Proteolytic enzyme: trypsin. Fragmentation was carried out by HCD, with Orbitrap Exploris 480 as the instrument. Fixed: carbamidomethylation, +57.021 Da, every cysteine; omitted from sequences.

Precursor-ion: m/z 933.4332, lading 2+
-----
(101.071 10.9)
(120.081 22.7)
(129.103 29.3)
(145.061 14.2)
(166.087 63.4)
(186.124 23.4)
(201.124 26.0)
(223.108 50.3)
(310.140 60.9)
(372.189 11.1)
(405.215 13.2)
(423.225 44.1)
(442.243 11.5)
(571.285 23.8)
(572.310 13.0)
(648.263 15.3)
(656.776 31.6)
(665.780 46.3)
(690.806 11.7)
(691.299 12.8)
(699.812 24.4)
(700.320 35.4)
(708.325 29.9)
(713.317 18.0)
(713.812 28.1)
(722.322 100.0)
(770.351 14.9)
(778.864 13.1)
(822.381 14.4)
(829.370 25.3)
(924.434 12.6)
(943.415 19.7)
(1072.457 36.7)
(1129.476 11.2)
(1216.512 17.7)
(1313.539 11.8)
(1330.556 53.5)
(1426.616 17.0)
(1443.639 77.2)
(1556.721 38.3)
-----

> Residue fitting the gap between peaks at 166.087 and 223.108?
The observed gap, 57.021, agrees with the residue mass of glycine (G), 57.021.

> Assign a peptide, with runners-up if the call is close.
GKQQEEENEGSNILSGF (confidence 0.99)

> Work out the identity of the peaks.
ion	m/z
imm. Q	101.071
imm. F	120.081
int. GS	145.061
y1+	166.087
b2+	186.124
int. LS	201.124
y2+	223.108
y3+	310.140
int. GSNI	372.189
y4-H2O+	405.215
y4+	423.225
b4+	442.243
b5+	571.285
b12-H2O++	656.776
b12++	665.780
b6+	700.320
b13-H2O++	713.317
b13-NH3++	713.812
b13++	722.322
b14-NH3++	770.351
b14++	778.864
b15++	822.381
b7+	829.370
parent-H2O++	924.434
b8+	943.415
b9+	1072.457
b10+	1129.476
b11+	1216.512
b12-NH3+	1313.539
b12+	1330.556
b13-NH3+	1426.616
b13+	1443.639
b14+	1556.721